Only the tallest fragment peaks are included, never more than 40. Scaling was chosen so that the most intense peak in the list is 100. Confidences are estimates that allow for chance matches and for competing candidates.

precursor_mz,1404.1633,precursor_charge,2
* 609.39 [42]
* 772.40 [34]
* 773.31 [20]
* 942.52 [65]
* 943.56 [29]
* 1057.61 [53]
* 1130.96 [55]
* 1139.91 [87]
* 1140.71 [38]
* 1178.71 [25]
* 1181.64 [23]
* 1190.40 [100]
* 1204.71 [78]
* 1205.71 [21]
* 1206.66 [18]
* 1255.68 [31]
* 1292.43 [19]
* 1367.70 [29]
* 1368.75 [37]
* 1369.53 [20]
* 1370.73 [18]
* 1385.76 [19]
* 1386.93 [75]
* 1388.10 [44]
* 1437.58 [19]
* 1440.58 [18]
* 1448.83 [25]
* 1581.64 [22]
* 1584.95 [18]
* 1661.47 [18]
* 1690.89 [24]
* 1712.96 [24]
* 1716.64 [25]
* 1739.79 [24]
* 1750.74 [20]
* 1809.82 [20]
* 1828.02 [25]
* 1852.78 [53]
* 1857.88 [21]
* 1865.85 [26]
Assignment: LWETPLSQNGENAYFDGLYYIEGK
Confidence in the match: 90%
Runners-up: n/a
Formula: C130H183N29O41
Calculated monoisotopic mass: 2806.3126 Da
Precursor error: -0.2 ppm
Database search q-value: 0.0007
Protein match: ABC-type glycerol-3-phosphate transport system, substrate-binding protein (SAMN02745229_00490, A0A1M5T5D0)
Fragment annotation:
m/z 609.39: y_5
m/z 772.40: y_6
m/z 773.31: y_6 isotope
m/z 942.52: y_8
m/z 943.56: y_8 isotope
m/z 1057.61: y_9
m/z 1139.91: y_20++
m/z 1190.40: y_21++
m/z 1204.71: y_10
m/z 1205.71: y_10 isotope
m/z 1255.68: b_11
m/z 1367.70: y_11
m/z 1440.58: b_13
m/z 1750.74: b_15
m/z 1852.78: y_16
m/z 1865.85: b_16

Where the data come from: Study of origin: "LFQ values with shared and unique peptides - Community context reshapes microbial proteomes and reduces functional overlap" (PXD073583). Cell pellets sonicated, proteins separated by SDS-PAGE with in-gel digestion, or S-Trap plus basic pH reversed-phase fractionation for pairwise pellets; supernatants enriched with StrataClean beads then gel. C18 nanoLC, CID data-dependent MS/MS on LTQ Orbitrap, Velos Pro or Elite. Sample conditions: medium: YCFA medium. For digestion, trypsin was used. Fragmentation used: CID. The fragment scans are low resolution (about ±0.5 m/z).